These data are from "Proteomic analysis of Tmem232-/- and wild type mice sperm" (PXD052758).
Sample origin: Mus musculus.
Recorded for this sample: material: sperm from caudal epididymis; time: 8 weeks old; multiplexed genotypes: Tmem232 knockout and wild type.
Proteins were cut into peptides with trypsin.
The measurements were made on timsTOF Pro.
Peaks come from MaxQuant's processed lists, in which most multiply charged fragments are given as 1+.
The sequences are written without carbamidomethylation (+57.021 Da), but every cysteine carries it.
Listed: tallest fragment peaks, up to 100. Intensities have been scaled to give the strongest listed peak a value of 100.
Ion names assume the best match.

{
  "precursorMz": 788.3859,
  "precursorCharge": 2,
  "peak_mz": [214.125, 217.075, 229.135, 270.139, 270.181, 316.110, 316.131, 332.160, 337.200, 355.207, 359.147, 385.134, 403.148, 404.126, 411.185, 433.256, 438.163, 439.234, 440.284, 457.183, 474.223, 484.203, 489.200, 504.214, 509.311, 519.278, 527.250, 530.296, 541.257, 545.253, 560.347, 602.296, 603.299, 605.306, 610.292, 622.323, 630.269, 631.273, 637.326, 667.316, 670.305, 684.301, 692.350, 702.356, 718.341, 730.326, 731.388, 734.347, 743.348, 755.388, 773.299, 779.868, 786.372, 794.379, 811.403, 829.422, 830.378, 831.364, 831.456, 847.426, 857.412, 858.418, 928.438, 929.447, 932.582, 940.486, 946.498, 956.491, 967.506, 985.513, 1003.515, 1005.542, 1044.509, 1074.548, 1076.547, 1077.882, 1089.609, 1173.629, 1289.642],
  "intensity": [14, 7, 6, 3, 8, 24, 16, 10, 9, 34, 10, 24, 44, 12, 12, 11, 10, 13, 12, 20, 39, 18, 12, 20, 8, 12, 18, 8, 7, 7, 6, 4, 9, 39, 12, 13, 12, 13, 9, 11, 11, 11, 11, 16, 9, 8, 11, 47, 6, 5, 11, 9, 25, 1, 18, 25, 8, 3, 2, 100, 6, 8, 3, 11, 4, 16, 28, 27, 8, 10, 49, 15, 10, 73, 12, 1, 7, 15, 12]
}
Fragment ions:
ion	m/z
y3 +HAK	355.207
y5 +SY	605.306
y6 +E	734.347
y7 +L	847.426
y8 +V	946.498
y9 +G	1003.515
y10 +A	1074.548
y11 +V	1173.629
b4	403.148
b7 +VAG	630.269
y7-H2O	829.422
y9-H2O	985.513
b4-H2O	385.134
b5-H2O	484.203
p-NH3²⁺	779.868
internal GVL	270.181
Interpretation: SAEDVAGVLESYHAK (confidence 99%)
Molecular formula: C68H106N18O25
Calculated mass: 1574.7577 Da
Error: -0.3 ppm
Backbone bonds with an ion: 8 of 14
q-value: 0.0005
From protein: 3-hydroxyisobutyryl-CoA hydrolase, mitochondrial (Hibch, Q8QZS1)
Neutral mass: 1574.757 Da
Peptide ends: one end was not made by the enzyme
Order taken from the database: S1-D4, S11-Y12, H13-K15